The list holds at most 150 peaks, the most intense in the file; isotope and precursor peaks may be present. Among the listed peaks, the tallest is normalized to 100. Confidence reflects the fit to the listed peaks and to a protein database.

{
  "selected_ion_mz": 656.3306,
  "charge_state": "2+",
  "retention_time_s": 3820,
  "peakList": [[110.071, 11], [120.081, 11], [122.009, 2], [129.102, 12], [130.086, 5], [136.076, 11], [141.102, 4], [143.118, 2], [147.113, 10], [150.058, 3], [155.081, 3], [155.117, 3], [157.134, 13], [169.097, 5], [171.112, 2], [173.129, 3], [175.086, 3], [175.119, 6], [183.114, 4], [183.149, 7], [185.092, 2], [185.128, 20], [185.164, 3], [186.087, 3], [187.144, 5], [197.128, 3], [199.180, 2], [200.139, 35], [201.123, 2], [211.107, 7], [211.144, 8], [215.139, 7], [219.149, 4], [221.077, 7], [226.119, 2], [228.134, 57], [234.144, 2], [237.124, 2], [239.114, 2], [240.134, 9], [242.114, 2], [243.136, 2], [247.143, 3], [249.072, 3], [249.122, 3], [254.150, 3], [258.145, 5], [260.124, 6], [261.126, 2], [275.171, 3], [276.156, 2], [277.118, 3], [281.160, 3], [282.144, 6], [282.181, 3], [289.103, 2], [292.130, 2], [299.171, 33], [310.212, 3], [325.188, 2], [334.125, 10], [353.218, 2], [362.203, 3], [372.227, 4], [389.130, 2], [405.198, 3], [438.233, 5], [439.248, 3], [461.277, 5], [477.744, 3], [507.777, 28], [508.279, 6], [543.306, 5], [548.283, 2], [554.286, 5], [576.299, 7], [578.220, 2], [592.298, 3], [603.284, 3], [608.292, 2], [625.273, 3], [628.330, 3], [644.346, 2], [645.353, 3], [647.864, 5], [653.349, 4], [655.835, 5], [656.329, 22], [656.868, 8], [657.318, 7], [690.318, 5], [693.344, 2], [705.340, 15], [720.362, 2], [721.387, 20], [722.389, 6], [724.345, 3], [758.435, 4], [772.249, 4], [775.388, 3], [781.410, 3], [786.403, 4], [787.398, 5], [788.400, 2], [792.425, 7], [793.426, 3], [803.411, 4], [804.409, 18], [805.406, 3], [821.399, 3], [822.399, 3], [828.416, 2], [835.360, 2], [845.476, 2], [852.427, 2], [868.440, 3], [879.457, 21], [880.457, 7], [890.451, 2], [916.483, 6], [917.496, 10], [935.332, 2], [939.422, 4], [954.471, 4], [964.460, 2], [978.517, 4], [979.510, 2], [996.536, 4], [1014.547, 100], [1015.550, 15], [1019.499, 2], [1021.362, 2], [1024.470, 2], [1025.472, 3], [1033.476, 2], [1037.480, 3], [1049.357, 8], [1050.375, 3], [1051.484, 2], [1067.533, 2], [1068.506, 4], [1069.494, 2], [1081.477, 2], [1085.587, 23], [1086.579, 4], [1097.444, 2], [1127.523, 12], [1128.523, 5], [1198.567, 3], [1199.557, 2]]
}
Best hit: IAC(+45.99)VSAPSVYQK
Conf.: very strong, 99%
Other contenders: none
Formula: C57H94N14O17S2
Calculated monoisotopic mass: 1310.6363 Da
Precursor mass error: +7.9 ppm
Share of listed intensity explained: 22%
Cleavages seen: 9 of 11
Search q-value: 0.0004
Order not fixed by the main ion series: P7-V9
Peak labels: 147.113 (y1), 275.171 (y2), 438.233 (y3), 721.387 (y6), 792.425 (y7), 879.457 (y8), 978.517 (y9), 1127.523 (y10), 1198.567 (y11), 185.128 (b2), 334.125 (b3), 1037.480 (b10), 129.102 (y1-H2O), 130.086 (y1-NH3), 258.145 (y2-NH3), 157.134 (a2), 656.329 (parent++), 136.076 (imm Y), 722.389 (y6 iso1), 793.426 (y7 iso1), 880.457 (y8 iso1), 1128.523 (y10 iso1)
Further peaks fit a co-eluting peptide: NLAPLVEDVQSK (2+), giving 228.134 (b2), 234.144 (y2), 299.171 (b3), 362.203 (y3), 576.299 (y5), 705.340 (y6), 804.409 (y7), 917.496 (y8), 1014.547 (y9), 1085.587 (y10)

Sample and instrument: Sample origin: Rattus norvegicus. The digesting enzyme was trypsin. Tandem mass spectra were obtained on Orbitrap Exploris 480 by means of HCD fragmentation.